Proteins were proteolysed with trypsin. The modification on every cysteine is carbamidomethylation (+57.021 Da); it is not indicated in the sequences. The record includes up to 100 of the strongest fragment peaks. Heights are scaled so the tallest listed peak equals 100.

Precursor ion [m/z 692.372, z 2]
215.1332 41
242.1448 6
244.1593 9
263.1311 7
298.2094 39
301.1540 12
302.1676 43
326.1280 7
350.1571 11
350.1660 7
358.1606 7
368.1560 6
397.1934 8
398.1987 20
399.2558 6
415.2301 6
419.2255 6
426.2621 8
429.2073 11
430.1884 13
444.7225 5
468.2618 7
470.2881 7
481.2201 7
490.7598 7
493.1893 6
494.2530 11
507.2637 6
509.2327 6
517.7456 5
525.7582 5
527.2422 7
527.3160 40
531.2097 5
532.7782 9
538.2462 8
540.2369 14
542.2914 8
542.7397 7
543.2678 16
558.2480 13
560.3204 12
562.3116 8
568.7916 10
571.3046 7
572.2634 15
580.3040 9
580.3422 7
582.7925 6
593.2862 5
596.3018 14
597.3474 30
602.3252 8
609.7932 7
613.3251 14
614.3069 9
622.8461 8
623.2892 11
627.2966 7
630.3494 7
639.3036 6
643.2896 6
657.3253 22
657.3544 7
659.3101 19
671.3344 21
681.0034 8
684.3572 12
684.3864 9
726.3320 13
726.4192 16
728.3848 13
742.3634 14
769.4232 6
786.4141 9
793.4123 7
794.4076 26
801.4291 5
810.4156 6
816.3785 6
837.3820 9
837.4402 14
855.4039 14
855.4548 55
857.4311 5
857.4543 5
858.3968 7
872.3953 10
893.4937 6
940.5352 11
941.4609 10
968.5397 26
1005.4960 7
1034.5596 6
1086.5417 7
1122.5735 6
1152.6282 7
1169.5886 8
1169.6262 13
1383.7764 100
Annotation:
298.2094 → b3
302.1676 → y3
398.1987 → y4-H2O
429.2073 → internal-QTAQ
527.3160 → b5
580.3422 → b6-H2O
726.4192 → b7
786.4141 → y7
837.4402 → b8-H2O
855.4548 → b8
857.4311 → y8
941.4609 → y9-NH3
968.5397 → b9
1086.5417 → y10
1169.6262 → b11
Peptide: AILQTAQELNSPV
Confidence: 0.99
Not ruled out: none found
Mods: none
Intensity explained: 26%
Bonds covered: 8 of 12
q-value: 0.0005
Neutral mass: 1382.729 Da
Peptide ends: one end was not made by the enzyme
Residues whose order the peaks leave open: A1-L3, Q4-T5, P12-V13